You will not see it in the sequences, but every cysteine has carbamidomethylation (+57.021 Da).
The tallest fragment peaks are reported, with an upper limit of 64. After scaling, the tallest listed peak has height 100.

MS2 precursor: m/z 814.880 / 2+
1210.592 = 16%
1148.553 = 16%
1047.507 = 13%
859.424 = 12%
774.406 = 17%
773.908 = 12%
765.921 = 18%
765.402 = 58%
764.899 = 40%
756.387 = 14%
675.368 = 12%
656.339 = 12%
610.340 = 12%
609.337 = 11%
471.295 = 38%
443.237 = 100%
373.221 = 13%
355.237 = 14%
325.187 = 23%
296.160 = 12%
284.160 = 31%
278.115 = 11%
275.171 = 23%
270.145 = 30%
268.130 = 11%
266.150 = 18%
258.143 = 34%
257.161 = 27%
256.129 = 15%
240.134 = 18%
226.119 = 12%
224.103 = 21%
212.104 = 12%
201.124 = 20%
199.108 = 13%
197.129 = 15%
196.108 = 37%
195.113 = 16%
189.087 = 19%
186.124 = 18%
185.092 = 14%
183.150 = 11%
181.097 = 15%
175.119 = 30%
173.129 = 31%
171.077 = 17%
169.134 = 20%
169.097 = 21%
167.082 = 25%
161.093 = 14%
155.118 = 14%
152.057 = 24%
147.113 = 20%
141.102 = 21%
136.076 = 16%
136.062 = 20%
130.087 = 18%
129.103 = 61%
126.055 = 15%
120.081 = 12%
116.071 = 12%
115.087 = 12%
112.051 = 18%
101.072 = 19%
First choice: TVS(ph)ITSTTTVDPNGR
Match confidence: 0.90
Alternative assignments: T(ph)VSITSTTTVDPNGR 0.05
The fragments leave the site open.
Modifications: phosphorylation on S3
Molecular formula: C63H110N19O29P
Bond coverage: 6 of 14
Taxon: Neurospora crassa
Residues the ladder does not order: T1-V2, S3-I4, S6-T7, T8-D11, P12-G14
Fragment annotation for the first candidate:
1210.592 = 16% = none
1148.553 = 16% = y11
1047.507 = 13% = y10
859.424 = 12% = y8
774.406 = 17% = none
773.908 = 12% = none
765.921 = 18% = none
765.402 = 58% = none
764.899 = 40% = none
756.387 = 14% = none
675.368 = 12% = none
656.339 = 12% = none
610.340 = 12% = none
609.337 = 11% = none
471.295 = 38% = none
443.237 = 100% = y4
373.221 = 13% = none
355.237 = 14% = none
325.187 = 23% = none
296.160 = 12% = none
284.160 = 31% = none
278.115 = 11% = none
275.171 = 23% = none
270.145 = 30% = b3-H3PO4
268.130 = 11% = none
266.150 = 18% = none
258.143 = 34% = none
257.161 = 27% = none
256.129 = 15% = none
240.134 = 18% = none
226.119 = 12% = none
224.103 = 21% = none
212.104 = 12% = none
201.124 = 20% = b2
199.108 = 13% = none
197.129 = 15% = none
196.108 = 37% = none
195.113 = 16% = none
189.087 = 19% = none
186.124 = 18% = none
185.092 = 14% = none
183.150 = 11% = none
181.097 = 15% = none
175.119 = 30% = y1
173.129 = 31% = a2
171.077 = 17% = none
169.134 = 20% = none
169.097 = 21% = none
167.082 = 25% = none
161.093 = 14% = none
155.118 = 14% = none
152.057 = 24% = none
147.113 = 20% = none
141.102 = 21% = none
136.076 = 16% = none
136.062 = 20% = none
130.087 = 18% = none
129.103 = 61% = none
126.055 = 15% = none
120.081 = 12% = none
116.071 = 12% = none
115.087 = 12% = none
112.051 = 18% = none
101.072 = 19% = none

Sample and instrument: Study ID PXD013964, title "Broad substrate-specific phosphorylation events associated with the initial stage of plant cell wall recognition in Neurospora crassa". This one is from Neurospora crassa. Digested with trypsin. The instrument was Q Exactive.